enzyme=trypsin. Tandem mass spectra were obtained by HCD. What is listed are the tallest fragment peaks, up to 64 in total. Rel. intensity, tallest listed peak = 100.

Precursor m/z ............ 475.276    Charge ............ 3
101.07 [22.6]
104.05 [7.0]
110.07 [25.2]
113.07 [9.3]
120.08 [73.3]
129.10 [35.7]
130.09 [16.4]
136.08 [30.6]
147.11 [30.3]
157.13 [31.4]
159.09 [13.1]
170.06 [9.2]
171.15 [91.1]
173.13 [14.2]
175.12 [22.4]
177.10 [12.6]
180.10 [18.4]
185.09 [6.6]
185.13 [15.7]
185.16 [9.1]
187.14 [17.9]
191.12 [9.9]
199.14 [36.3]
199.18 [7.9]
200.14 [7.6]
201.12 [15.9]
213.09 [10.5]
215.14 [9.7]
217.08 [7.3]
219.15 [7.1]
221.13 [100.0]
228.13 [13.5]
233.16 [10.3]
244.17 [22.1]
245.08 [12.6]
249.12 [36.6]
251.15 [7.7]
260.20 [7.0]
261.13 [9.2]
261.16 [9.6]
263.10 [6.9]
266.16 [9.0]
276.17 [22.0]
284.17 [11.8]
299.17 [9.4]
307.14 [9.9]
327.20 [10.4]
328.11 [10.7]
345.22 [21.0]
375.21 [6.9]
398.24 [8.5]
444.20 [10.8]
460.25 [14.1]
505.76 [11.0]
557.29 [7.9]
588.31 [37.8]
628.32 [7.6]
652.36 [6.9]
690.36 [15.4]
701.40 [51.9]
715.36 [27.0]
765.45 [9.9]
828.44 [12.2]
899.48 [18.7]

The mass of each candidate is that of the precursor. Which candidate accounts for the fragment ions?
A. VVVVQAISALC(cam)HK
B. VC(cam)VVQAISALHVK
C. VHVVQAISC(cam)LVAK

A - VVVVQAISALC(cam)HK. b and y ions that find a matching peak: 9 for A, 1 for B and 1 for C.

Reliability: very strong
What each peak is: 101.07 Imm-Q; 110.07 Imm-H; 129.10 y1-H2O; 130.09 y1-NH3; 147.11 y1; 171.15 a2; 199.14 b2; 266.16 y2-H2O; 284.17 y2; 299.17 internal VQA; 327.20 internal VVQ; 398.24 internal VVQA; 444.20 y3; 505.76 y9-NH3(2+); 557.29 y4; 628.32 y5; 715.36 y6; 828.44 y7; 899.48 y8